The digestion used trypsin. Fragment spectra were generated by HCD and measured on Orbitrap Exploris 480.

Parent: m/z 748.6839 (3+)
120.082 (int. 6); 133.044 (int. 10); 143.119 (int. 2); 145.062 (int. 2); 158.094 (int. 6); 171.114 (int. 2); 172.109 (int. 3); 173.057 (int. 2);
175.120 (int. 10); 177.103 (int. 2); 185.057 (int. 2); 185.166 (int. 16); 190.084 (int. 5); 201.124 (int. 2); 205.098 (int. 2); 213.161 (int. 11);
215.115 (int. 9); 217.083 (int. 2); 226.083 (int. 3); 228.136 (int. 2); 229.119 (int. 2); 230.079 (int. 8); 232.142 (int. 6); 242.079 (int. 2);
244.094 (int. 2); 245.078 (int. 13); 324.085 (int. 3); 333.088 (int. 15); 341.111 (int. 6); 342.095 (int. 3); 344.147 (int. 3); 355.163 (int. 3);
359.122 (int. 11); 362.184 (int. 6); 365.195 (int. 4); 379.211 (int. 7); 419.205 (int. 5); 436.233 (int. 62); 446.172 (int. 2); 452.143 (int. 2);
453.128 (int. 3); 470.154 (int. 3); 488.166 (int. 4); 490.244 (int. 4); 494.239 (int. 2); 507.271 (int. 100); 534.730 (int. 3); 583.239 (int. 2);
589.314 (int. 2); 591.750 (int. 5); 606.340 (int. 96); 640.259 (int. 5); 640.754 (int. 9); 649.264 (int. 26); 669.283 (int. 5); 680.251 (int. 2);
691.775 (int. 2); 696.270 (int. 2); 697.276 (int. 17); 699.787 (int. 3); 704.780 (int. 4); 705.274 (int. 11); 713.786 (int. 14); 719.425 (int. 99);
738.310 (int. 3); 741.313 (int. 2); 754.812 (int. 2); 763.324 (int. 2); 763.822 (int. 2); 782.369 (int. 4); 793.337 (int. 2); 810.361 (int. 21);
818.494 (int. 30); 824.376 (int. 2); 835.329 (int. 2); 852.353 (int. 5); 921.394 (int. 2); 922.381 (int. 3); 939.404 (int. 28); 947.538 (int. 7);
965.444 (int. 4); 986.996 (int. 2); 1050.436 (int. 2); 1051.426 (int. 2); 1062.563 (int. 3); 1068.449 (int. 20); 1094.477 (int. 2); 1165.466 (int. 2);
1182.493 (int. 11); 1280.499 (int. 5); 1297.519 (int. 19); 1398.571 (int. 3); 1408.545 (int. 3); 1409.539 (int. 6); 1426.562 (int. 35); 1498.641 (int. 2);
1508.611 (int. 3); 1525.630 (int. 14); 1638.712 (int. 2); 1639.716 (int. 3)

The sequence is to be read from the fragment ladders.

Precursor record: m/z 748.6839 | charge 3+ | neutral mass 2243.030 Da.

Reading from the C-terminal end, the y series starts at water plus a proton (19.018):
y1 175.120: +156.102 = R
y2 232.142: +57.022 = G
y3 379.211: +147.069 = F
y4 436.233: +57.022 = G
y5 507.271: +71.038 = A
y6 606.340: +99.069 = V
y7 719.425: +113.085 = L/I
y8 818.494: +99.069 = V
y9 947.538: +129.044 = E
y10 1062.563: +115.025 = D
From the final y ion to the whole peptide (MH+): 1181.47 = an unresolved gap

Beginning at a proton (1.007), read the b ions from the N-terminus:
b2 173.057: +172.050 = a gap (could be D + G, in either order)
b3 333.088: +160.031 = C(+57.02)
b4 446.172: +113.084 = L/I
b6 697.276: +251.104 = a gap (could be H + N, in either order)
b7 810.361: +113.085 = L/I
b8 939.404: +129.043 = E
b9 1068.449: +129.045 = E
b10 1182.493: +114.044 = N
b11 1297.519: +115.026 = D
b12 1426.562: +129.043 = E
b13 1525.630: +99.068 = V
b14 1638.712: +113.082 = L/I

Combined: [172.050]C[+57.0215]L[251.104]LEENDEVLVAGFGR. These steps give only the mass of each gap. I and L are not distinguished.

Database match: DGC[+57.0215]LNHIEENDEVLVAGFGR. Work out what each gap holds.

DG accounts for the 172.050 gap (calc. 172.048).
NH accounts for the 251.104 gap (calc. 251.102).
Total: 2243.028 Da calculated, 2243.030 Da from the precursor.

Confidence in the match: very strong
Annotated peaks:
m/z 120.08: imm(F)
m/z 133.04: imm(C(cam))
m/z 143.12: internal-VA-CO
m/z 145.06: a2
m/z 158.09: y1-NH3
m/z 171.11: internal-VA
m/z 173.06: b2
m/z 175.12: y1
m/z 177.10: internal-GF-CO
m/z 185.17: internal-VL-CO
m/z 201.12: internal-EV-CO
m/z 205.10: internal-GF
m/z 213.16: internal-VL
m/z 215.12: y2-NH3
m/z 217.08: internal-DE-CO
m/z 226.08: internal-EN-H2O
m/z 228.14: internal-LN
m/z 229.12: internal-EV
m/z 230.08: internal-ND
m/z 232.14: y2
m/z 244.09: internal-EN
m/z 245.08: internal-DE
m/z 333.09: b3
m/z 341.11: internal-END-H2O
m/z 344.15: internal-DEV
m/z 359.12: internal-END
m/z 362.18: y3-NH3
m/z 365.20: internal-LNH
m/z 379.21: y3
m/z 419.21: y4-NH3
m/z 436.23: y4
m/z 446.17: b4
m/z 488.17: internal-EEND
m/z 490.24: y5-NH3
m/z 494.24: internal-NHIE
m/z 507.27: y5
m/z 534.73: b9^2
m/z 583.24: b10-NH3^2
m/z 589.31: y6-NH3
m/z 591.75: b10^2
m/z 606.34: y6
m/z 640.26: b11-H2O^2
m/z 640.75: b11-NH3^2
m/z 649.26: b11^2
m/z 669.28: a6
m/z 680.25: b6-NH3
m/z 697.28: b6
m/z 704.78: b12-H2O^2
m/z 705.27: b12-NH3^2
m/z 713.79: b12^2
m/z 719.43: y7
m/z 754.81: b13-NH3^2
m/z 763.32: b13^2
m/z 763.82: b13^2 M+1
m/z 782.37: a7
m/z 793.34: b7-NH3
m/z 810.36: b7
m/z 818.49: y8
m/z 921.39: b8-H2O
m/z 922.38: b8-NH3
m/z 939.40: b8
m/z 947.54: y9
m/z 1050.44: b9-H2O
m/z 1051.43: b9-NH3
m/z 1062.56: y10
m/z 1068.45: b9
m/z 1165.47: b10-NH3
m/z 1182.49: b10
m/z 1280.50: b11-NH3
m/z 1297.52: b11
m/z 1398.57: a12
m/z 1408.55: b12-H2O
m/z 1409.54: b12-NH3
m/z 1426.56: b12
m/z 1508.61: b13-NH3
m/z 1525.63: b13
m/z 1638.71: b14
m/z 1639.72: b14 M+1